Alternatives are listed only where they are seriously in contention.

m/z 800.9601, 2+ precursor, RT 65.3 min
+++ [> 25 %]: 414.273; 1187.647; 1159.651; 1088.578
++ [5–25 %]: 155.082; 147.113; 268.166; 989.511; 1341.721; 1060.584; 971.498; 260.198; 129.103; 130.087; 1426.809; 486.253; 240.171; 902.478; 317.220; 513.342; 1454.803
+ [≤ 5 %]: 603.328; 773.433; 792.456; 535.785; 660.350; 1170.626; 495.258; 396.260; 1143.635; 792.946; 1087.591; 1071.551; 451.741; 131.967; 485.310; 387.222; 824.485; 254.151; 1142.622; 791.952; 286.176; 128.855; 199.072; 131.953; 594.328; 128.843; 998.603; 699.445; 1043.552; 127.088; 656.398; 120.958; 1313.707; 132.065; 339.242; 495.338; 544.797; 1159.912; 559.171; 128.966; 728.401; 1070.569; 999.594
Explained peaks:
m/z 127.088: PG-CO internal
m/z 129.103: y1-H2O
m/z 130.087: y1-NH3
m/z 147.113: y1
m/z 155.082: PG internal
m/z 254.151: VPG internal
m/z 260.198: y2
m/z 268.166: PGI internal
m/z 286.176: SVV internal
m/z 317.220: y3
m/z 387.222: b7²⁺
m/z 396.260: y4-H2O
m/z 414.273: y4
m/z 451.741: b8²⁺
m/z 486.253: b9-H2O²⁺
m/z 495.258: b9²⁺
m/z 513.342: y5
m/z 535.785: b10-H2O²⁺
m/z 544.797: b10²⁺
m/z 594.328: b11²⁺
m/z 603.328: b5
m/z 660.350: b6
m/z 699.445: y7
m/z 773.433: b7
m/z 791.952: parent-H2O²⁺
m/z 902.478: b8
m/z 971.498: b9-H2O
m/z 989.511: b9
m/z 1060.584: a10
m/z 1070.569: b10-H2O
m/z 1071.551: b10-NH3
m/z 1088.578: b10
m/z 1159.651: a11
m/z 1170.626: b11-NH3
m/z 1187.647: b11
m/z 1341.721: b13
m/z 1426.809: y14-H2O
m/z 1454.803: b14
Putative IDs:
1. RFGLEGLESVVPGIK: near certain
PTMs: none
Matched intensity: 90%
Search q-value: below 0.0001
From protein: 2-oxoglutarate dehydrogenase, mitochondrial (KGD1, P20967)
Residues: 271-285
Organism: Saccharomyces cerevisiae
Observed mass: 1599.906 Da
Residues the ladder does not order: R1-E5

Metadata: organism=Saccharomyces cerevisiae. Conditions of this sample: material: mitochondria; genotype: wild type; method: Orbitrap Exploris 480, DDA positive mode. The peptides come from proteins digested with trypsin. Spectra were acquired by HCD fragmentation.